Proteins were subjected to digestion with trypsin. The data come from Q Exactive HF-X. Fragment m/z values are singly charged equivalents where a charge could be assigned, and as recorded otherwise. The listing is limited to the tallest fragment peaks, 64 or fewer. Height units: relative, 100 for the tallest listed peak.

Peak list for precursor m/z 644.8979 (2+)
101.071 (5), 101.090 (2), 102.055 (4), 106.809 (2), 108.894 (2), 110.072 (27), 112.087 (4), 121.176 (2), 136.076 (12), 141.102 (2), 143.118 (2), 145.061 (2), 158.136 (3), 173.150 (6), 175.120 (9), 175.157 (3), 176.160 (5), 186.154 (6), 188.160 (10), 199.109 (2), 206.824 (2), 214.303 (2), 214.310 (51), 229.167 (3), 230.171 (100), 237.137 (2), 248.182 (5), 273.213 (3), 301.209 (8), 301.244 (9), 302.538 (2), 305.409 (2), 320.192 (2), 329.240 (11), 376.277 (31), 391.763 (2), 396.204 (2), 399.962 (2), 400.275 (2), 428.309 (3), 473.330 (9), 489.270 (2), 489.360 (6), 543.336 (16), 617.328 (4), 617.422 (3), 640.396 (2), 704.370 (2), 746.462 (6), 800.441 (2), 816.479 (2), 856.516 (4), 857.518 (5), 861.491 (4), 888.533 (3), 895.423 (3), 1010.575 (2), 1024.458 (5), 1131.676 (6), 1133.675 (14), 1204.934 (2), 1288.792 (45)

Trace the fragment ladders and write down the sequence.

At charge 2+, a precursor m/z of 644.8979 gives a neutral mass of 1287.781 Da.

For the y series, read from the C-terminus and start from water plus a proton (19.018):
y1 376.277: +357.259 = K(+229.16)
y2 489.360: +113.083 = L/I
y3 617.422: +128.062 = Q
y4 746.462: +129.040 = E
y5 861.491: +115.029 = D
Gap from the last y ion to MH+: 427.30 = a gap consistent with V + V, after taking off the terminal +229.16

The b series is read from the N-terminus and starts from a proton (1.007):
b1 329.240: +328.233 = V with the terminal +229.16
b2 428.309: +99.069 = V
b3 543.336: +115.027 = D
b5 800.441: +257.105 = possibly A + W, or E + Q (order not shown)
Spacing between the final b ion and MH+ minus water: 470.34 = possibly K(+229.16) + L/I (order not shown)

(+229.16)-VVDEQLK(+229.16) is the matched peptide, and its calculated mass is 1287.780 Da. Note that the steps do not separate L from I.

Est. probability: 98%
Fragment ions: whole tag = 230.171 | precursor = 1288.792 | y1 = 376.277 | b3 = 543.336 | b1 = 329.240 | a1 = 301.244 | y2 = 489.360 | y4 = 746.462 | Imm-Q = 101.071 | Imm-E = 102.055 | y5 = 861.491 | b2 = 428.309 | y3 = 617.422 | b5 = 800.441